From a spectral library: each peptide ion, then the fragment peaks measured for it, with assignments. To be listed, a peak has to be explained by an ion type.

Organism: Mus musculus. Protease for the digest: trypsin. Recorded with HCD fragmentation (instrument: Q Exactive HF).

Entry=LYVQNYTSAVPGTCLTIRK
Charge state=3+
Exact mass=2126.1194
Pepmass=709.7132
m/z	rel. int.	Annotation
101.071	4.1	immonium Q
129.102	9.8	y1-18
130.086	4.5	y1-17
136.076	29.6	immonium Y
147.113	8.2	y1
155.082	4.5	int(PG)
159.077	2.8	int(SA)
187.144	4.1	int(LT-28)
215.139	2.2	int(LT)
228.134	9.5	int(VQ)
240.134	3.7	int(SAV-18)
242.114	3.4	int(TSA-18)
243.109	3.1	int(QN)
249.160	32.3	a2
250.120	2.8	int(NY-28)
256.130	2.5	int(PGT)
258.145	6.5	int(SAV)
260.124	4.6	int(TSA)
277.154	31.8	b2
278.114	4.4	int(NY)
359.192	3.3	int(TSAV)
376.223	3.5	b3
379.160	2.2	int(NYT)
391.198	3.1	int(YVQ)
406.173	2.2	int(QNY)
485.777	10.3	y9-18^2
494.784	42.4	y9^2
517.347	5.1	y4
544.317	2.1	y10^2
618.317	3.2	b5
630.428	3.4	y5
673.875	2.5	y13^2
733.442	5.1	y6
764.358	4.5	b6-17
781.387	2.9	b6
812.425	4.8	y15^2
834.490	5.4	y7
867.456	2.9	y16-18^2
867.950	3.6	y16-17^2
876.453	2.7	y16^2
891.514	12.5	y8
925.994	3.0	y17^2
951.466	4.4	b8-18
952.450	2.4	b8-17
971.525	3.8	y9-17
988.560	100.0	y9
1022.489	2.6	b9-18
1040.499	3.2	b9
1087.638	5.2	y10
1245.695	6.2	y12
1346.740	4.3	y13
Assignment confidence: 99%